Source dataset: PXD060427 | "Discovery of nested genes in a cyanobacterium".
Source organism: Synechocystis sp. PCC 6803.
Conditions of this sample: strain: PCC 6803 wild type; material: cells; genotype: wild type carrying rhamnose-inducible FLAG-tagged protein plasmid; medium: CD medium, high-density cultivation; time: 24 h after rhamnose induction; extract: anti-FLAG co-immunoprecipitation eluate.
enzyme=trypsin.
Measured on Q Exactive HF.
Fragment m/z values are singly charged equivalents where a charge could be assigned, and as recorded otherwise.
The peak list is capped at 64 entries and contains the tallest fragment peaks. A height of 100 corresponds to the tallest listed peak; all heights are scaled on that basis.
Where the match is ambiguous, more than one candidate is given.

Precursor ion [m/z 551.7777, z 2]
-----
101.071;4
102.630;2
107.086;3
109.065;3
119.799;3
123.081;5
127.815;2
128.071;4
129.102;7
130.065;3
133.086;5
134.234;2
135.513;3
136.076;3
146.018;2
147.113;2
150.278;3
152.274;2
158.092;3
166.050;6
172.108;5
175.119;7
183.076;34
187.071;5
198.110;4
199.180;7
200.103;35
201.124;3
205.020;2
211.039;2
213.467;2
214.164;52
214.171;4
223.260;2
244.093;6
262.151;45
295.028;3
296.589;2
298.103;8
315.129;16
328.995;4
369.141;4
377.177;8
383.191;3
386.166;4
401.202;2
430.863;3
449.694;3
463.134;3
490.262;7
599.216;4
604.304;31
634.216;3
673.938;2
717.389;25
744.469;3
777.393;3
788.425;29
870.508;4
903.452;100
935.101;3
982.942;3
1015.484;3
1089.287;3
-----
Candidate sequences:
- AQDALNLDSR	almost certain, 99%
Molecular formula: C44H75N15O18 | Calculated mass: 1101.5415 Da | Intensity explained: 66% | Bond coverage: 8 of 9 | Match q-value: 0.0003 | Species: Synechocystis sp. | Order not shown by the fragments: A1-Q2
Peaks accounted for: Q immonium (101.071), y1-NH3 (158.092), a2 (172.108), y1 (175.119), b2-NH3 (183.076), internal DA (187.071), b2 (200.103), internal QD (244.093), y2 (262.151), b3-NH3 (298.103), b3 (315.129), b4-NH3 (369.141), y3 (377.177), b4 (386.166), y4 (490.262), y5 (604.304), y6 (717.389), y7 (788.425), y8 (903.452)